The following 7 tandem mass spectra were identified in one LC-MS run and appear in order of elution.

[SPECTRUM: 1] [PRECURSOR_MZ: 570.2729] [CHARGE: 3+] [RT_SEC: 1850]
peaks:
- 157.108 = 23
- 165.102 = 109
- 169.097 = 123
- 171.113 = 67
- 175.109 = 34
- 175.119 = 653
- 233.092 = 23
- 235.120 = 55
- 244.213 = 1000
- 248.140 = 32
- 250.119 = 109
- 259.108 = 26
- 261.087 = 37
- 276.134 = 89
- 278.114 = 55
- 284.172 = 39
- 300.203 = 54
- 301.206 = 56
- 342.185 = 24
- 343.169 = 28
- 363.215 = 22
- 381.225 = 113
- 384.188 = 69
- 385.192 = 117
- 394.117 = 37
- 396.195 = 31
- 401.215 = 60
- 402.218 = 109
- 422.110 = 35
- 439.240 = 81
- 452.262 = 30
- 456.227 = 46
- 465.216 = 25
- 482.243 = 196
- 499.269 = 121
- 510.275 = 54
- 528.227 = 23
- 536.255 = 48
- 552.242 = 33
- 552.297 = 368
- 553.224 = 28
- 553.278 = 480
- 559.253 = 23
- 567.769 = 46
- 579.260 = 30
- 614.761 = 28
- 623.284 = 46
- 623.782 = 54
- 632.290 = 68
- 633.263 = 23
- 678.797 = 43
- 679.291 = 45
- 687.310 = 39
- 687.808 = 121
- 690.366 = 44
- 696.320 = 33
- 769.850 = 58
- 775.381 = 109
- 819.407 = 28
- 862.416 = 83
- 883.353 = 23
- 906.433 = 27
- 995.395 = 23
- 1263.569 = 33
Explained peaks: 284.17: y2; 381.23: y3; 452.26: y4; 690.37: y6; 819.41: y7; 906.43: y8; 567.77: y10^2+; 1263.57: y11; 632.29: y11^2+; 696.32: y12^2+; 769.85: y13^2+; 171.11: b2; 363.22: y3-18; 559.25: y10-17^2+; 623.28: y11-18^2+; 623.78: y11-17^2+; 687.31: y12-18^2+; 687.81: y12-17^2+
Best hit: GIFQENNSEHTAPHK - 90%
Error: +0.2 ppm
Taxon: Entamoeba histolytica
Stretches of unproven order: G1-I2, H10-T11, H14-K15

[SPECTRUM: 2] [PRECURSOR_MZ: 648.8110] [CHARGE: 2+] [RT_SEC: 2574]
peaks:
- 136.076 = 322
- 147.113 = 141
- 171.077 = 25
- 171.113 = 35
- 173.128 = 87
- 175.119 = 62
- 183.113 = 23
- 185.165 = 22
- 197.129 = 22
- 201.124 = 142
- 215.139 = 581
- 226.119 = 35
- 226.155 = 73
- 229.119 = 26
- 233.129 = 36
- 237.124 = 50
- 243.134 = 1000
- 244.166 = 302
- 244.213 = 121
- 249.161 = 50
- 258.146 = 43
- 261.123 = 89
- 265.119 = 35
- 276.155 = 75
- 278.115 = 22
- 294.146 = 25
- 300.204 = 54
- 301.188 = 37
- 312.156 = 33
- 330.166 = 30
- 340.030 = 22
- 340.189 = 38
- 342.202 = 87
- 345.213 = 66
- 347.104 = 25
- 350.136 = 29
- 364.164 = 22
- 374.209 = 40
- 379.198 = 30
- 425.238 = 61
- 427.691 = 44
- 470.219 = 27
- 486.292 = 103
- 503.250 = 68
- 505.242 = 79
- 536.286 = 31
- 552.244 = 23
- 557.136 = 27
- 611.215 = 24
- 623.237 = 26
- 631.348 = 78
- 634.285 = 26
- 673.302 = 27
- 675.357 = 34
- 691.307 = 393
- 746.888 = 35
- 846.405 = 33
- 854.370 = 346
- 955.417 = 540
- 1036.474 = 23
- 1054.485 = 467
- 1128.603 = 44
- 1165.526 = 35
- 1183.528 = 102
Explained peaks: 147.11: y1; 244.17: y2; 345.21: y3; 505.24: y4; 634.29: y5; 691.31: y6; 854.37: y7; 427.69: y7^2+; 955.42: y8; 1054.49: y9; 1183.53: y10; 243.13: b2; 342.20: b3; 226.16: y2-18; 673.30: y6-18; 1036.47: y9-18; 1165.53: y10-18; 425.24: b4-18; 215.14: a2; 173.13: internal VT-28; 183.11: internal VT-18; 201.12: internal VT; 229.12: internal EV; 237.12: internal TY-28; 265.12: internal TY; 312.16: internal EVT-18; 330.17: internal EVT; 347.10: internal GEC(+57.02); 350.14: internal YGE; 136.08: imm. Y
Best hit: IEVTYGEC(+57.02)TPK - 99%
Error: +0.5 ppm
Taxon: Entamoeba histolytica
Stretches of unproven order: none

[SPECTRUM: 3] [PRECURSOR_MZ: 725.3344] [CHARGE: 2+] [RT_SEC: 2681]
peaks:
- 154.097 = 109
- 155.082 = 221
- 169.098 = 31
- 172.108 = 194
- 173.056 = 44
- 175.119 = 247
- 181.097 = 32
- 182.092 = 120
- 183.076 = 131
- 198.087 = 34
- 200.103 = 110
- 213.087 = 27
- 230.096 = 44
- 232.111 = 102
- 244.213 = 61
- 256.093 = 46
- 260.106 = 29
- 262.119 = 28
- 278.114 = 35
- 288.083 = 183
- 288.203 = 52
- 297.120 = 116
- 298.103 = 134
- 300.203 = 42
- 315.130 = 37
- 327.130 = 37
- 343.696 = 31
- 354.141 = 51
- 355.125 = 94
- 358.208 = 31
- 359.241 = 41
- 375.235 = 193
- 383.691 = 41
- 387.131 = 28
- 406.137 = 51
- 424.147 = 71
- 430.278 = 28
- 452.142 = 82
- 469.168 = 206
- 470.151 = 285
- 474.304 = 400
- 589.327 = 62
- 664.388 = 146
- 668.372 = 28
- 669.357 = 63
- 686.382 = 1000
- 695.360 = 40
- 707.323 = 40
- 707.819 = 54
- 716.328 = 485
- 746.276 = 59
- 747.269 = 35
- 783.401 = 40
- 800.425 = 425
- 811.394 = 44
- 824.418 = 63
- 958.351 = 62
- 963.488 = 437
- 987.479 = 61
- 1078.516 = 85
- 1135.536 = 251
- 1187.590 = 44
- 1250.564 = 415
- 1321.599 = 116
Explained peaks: 175.12: y1; 288.20: y2; 375.24: y3; 474.30: y4; 589.33: y5; 686.38: y6; 343.70: y6^2+; 800.43: y7; 963.49: y8; 1078.52: y9; 1135.54: y10; 1250.56: y11; 1321.60: y12; 200.10: b2; 315.13: b3; 358.21: y3-17; 668.37: y6-18; 669.36: y6-17; 783.40: y7-17; 182.09: b2-18; 183.08: b2-17; 297.12: b3-18; 298.10: b3-17; 354.14: b4-18; 355.13: b4-17; 469.17: b5-18; 470.15: b5-17; 746.28: b7-18; 958.35: b9-18; 172.11: a2; 716.33: precursor-18^2+; 173.06: internal DG; 213.09: internal PD; 278.11: internal YN; 288.08: internal DGD; 327.13: internal NPD
Best hit: QADGDYNPDVSIR - 99%
Error: +0.7 ppm
Taxon: Entamoeba histolytica
Stretches of unproven order: none

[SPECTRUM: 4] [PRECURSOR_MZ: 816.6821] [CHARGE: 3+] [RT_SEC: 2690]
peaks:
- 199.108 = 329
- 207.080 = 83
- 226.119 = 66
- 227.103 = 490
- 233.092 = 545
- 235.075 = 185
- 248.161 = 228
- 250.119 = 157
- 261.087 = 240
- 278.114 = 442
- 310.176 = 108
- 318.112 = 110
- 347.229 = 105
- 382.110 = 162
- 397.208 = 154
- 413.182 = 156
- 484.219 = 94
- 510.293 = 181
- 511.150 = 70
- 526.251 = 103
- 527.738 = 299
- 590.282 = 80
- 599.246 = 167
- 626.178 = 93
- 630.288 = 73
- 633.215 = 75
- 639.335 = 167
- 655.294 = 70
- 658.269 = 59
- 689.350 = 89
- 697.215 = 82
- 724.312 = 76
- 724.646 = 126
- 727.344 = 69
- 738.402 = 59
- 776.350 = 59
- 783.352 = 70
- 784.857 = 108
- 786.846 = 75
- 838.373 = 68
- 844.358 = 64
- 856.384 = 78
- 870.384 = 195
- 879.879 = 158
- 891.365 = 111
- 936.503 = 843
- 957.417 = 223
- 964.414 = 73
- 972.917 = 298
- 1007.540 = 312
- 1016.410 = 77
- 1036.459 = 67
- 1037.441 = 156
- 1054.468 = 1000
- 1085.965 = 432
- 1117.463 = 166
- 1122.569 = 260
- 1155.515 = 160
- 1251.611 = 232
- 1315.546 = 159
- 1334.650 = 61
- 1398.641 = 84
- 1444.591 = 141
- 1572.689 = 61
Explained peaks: 310.18: y2; 397.21: y3; 199.11: y3^2+; 526.25: y4; 655.29: y5; 783.35: y6; 870.38: y7; 957.42: y8; 1054.47: y9; 527.74: y9^2+; 1155.52: y10; 1315.55: y11; 1444.59: y12; 1572.69: y13; 786.85: y13^2+; 844.36: y14^2+; 879.88: y15^2+; 972.92: y16^2+; 1037.44: y17^2+; 1085.97: y18^2+; 724.31: y18^3+; 278.11: b2; 1036.46: y9-18; 261.09: b2-17; 250.12: a2; 227.10: internal PE; 413.18: internal PEW; 484.22: internal PEWA; 599.25: internal PEWAD; 658.27: internal PSSQEE; 727.34: internal PEWADK; 724.65: y18^3+ isotope
Best hit: YNPEWADKEC(+57.02)TPSSQEESYK - 99%
Error: +0.9 ppm
Stretches of unproven order: Y1-N2, Y19-K20
Likely interfering peptide: M(+15.99)SM(+15.99)EDAPTVEYVTK, charge 2, m/z 816.86; its peaks: 235.08: b2; 248.16: y2; 347.23: y3; 382.11: b3; 510.29: y4; 511.15: b4; 626.18: b5; 639.34: y5; 697.22: b6; 738.40: y6; 936.50: y8; 1007.54: y9; 1122.57: y10; 1251.61: y11; 1398.64: y12

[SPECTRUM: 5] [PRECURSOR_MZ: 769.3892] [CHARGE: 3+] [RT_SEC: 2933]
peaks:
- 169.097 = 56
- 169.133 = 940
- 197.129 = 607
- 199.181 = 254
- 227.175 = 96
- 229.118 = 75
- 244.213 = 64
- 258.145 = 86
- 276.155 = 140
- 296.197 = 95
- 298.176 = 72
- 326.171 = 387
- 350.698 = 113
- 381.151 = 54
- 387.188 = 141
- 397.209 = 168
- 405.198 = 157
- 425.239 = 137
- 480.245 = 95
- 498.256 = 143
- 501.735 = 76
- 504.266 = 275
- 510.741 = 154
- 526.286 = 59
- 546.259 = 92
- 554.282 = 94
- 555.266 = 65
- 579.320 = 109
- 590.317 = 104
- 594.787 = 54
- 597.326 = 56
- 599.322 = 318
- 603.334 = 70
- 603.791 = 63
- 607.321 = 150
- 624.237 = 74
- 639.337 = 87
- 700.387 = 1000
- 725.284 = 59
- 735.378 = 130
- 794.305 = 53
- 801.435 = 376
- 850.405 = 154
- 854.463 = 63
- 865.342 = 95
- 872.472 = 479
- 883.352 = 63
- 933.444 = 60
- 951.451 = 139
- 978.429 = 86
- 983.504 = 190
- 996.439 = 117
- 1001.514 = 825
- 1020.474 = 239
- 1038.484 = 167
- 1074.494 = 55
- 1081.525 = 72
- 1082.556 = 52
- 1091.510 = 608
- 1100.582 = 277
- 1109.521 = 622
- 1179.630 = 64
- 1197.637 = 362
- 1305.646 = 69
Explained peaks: 276.16: y2; 405.20: y3; 504.27: y4; 603.33: y5; 700.39: y6; 350.70: y6^2+; 801.44: y7; 872.47: y8; 1001.51: y9; 1100.58: y10; 1197.64: y11; 599.32: y11^2+; 227.18: b2; 607.32: b5; 735.38: b6; 850.41: b7; 951.45: b8; 1038.48: b9; 1109.52: b10; 555.27: b10^2+; 603.79: b11^2+; 1305.65: b12; 258.15: y2-18; 387.19: y3-18; 854.46: y8-18; 983.50: y9-18; 1179.63: y11-18; 590.32: y11-18^2+; 933.44: b8-18; 1020.47: b9-18; 510.74: b9-18^2+; 1091.51: b10-18; 546.26: b10-18^2+; 594.79: b11-18^2+; 199.18: a2; 579.32: a5; 1081.53: a10; 169.10: internal AP; 169.13: internal PV-28; 197.13: internal PV; 229.12: internal LD; 296.20: internal PVV; 298.18: internal TPV; 326.17: internal PVE; 381.15: internal DQH; 397.21: internal APVE; 425.24: internal PVVE; 498.26: internal PVEAT; 554.28: internal PVVEE
Best hit: LLDQHQDTSAPVEATPVVEEK - 99%
Error: +0.9 ppm
Taxon: Entamoeba histolytica
Stretches of unproven order: D3-H5, E20-K21

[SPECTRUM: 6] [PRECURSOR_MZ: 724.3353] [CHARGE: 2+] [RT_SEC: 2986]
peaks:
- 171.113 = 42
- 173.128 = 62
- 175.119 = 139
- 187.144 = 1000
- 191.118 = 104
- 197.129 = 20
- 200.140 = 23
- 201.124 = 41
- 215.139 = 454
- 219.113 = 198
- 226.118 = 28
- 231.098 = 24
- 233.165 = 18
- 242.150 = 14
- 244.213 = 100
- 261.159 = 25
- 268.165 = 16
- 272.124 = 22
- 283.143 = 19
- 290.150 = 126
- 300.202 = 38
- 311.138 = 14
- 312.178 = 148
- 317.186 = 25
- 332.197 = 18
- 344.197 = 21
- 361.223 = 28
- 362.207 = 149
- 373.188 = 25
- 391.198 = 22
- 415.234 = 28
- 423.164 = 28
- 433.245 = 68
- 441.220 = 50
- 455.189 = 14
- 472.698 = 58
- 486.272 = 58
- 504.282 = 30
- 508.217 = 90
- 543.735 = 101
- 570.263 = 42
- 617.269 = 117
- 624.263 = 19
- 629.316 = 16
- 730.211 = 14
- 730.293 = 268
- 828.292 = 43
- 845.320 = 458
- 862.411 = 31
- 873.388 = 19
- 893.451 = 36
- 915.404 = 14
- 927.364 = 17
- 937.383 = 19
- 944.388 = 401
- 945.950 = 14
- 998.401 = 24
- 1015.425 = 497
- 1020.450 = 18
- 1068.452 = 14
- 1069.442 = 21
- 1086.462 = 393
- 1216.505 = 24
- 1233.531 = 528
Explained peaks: 175.12: y1; 312.18: y2; 441.22: y3; 570.26: y4; 730.29: y5; 845.32: y6; 423.16: y6^2+; 944.39: y7; 472.70: y7^2+; 1015.43: y8; 508.22: y8^2+; 1086.46: y9; 543.74: y9^2+; 1233.53: y10; 617.27: y10^2+; 215.14: b2; 362.21: b3; 433.25: b4; 504.28: b5; 828.29: y6-17; 927.36: y7-17; 998.40: y8-17; 1068.45: y9-18; 1069.44: y9-17; 1216.51: y10-17; 197.13: b2-18; 344.20: b3-18; 415.23: b4-18; 486.27: b5-18; 187.14: a2; 171.11: internal AV; 191.12: internal FA-28; 219.11: internal FA; 233.17: internal IF-28; 242.15: internal AAV; 261.16: internal IF; 290.15: internal FAA; 332.20: internal IFA
Best hit: TIFAAVDC(+57.02)EEHR - 99%
Error: -0.1 ppm
Taxon: Entamoeba histolytica
Stretches of unproven order: T1-I2

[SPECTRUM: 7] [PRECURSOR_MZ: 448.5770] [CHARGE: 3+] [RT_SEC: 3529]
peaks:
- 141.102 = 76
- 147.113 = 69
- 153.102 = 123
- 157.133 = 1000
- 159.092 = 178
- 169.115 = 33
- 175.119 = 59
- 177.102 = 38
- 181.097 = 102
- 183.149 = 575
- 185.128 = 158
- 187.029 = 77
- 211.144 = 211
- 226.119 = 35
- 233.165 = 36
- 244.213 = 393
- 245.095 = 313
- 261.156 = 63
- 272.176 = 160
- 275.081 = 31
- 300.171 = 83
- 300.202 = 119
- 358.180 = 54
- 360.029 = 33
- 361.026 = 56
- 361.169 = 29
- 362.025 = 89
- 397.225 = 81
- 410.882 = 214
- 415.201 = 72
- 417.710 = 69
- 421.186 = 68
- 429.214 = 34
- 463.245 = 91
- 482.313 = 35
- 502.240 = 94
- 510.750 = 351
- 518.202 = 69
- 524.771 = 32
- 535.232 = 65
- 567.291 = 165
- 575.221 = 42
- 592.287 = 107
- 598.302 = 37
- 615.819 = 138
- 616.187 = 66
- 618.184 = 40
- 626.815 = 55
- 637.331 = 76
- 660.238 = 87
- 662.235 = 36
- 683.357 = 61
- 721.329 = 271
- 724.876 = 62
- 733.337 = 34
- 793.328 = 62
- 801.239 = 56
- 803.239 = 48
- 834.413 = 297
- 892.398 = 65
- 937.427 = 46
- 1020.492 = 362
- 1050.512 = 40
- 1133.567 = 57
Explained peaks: 147.11: y1; 463.25: y3; 592.29: y4; 721.33: y5; 361.17: y5^2+; 834.41: y6; 417.71: y6^2+; 1020.49: y7; 510.75: y7^2+; 1133.57: y8; 567.29: y8^2+; 615.82: y9^2+; 410.88: y9^3+; 211.14: b2; 502.24: y7-17^2+; 183.15: a2; 397.23: internal PIW; 429.21: internal WLE; 575.22: internal EEC(+57.02)R; 159.09: imm. W
Best hit: IPIWLEEC(+57.02)RK - 99%
Error: +1.8 ppm
Stretches of unproven order: C8-R9

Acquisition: This sample is of Entamoeba histolytica HM-1:IMSS origin. Digestion protease: trypsin. Which instrument? Orbitrap Fusion Lumos.